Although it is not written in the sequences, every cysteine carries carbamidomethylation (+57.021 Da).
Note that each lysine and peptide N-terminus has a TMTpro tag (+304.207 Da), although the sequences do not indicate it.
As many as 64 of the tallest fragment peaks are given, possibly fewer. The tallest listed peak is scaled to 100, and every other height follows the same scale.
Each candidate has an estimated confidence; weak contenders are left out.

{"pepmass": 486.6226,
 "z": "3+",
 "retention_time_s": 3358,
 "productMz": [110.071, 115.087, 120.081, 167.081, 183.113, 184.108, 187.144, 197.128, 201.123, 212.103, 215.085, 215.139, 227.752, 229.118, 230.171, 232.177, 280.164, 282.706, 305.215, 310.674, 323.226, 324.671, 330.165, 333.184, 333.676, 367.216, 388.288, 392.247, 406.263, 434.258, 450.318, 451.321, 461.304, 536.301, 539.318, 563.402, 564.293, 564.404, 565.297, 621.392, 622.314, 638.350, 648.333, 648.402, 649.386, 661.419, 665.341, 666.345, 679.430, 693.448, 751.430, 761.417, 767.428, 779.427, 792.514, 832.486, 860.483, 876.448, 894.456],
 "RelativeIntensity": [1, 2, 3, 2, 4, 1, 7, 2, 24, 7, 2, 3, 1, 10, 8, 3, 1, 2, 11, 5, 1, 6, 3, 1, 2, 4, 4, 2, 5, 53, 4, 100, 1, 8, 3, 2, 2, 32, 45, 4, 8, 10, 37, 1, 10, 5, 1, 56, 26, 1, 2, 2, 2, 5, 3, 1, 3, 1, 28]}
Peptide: EMTLDLK, probability 99%
Mods: only the fixed ones | Chemical formula: C52[13C]14H114N10[15N]4O19S | Calculated mass: 1456.8456 Da | Share of listed intensity explained: 81% | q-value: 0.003 | Source protein: Transport and Golgi organization protein 1 homolog (MIA3, Q5JRA6) | Residues: 270-276 | Protein's organism: Homo sapiens | Precursor neutral mass: 1456.846 Da | Order not fixed by the main ion series: none
Assigned peaks:
m/z 451.321: y1
m/z 564.404: y2
m/z 282.706: y2^2+
m/z 679.430: y3
m/z 792.514: y4
m/z 434.258: b1
m/z 565.297: b2
m/z 666.345: b3
m/z 779.427: b4
m/z 894.456: b5
m/z 661.419: y3-H2O
m/z 648.333: b3-H2O
m/z 761.417: b4-H2O
m/z 876.448: b5-H2O
m/z 406.263: a1
m/z 638.350: a3
m/z 751.430: a4
m/z 187.144: TL-CO internal
m/z 197.128: TL-H2O internal
m/z 201.123: LD-CO internal
m/z 215.139: TL internal
m/z 229.118: LD internal
m/z 330.165: TLD internal
m/z 305.215: tag ion

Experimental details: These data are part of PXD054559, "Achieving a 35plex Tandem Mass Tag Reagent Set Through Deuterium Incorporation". Origin (species): Homo sapiens. Proteins were proteolysed with trypsin. The experiment used HCD for fragmentation.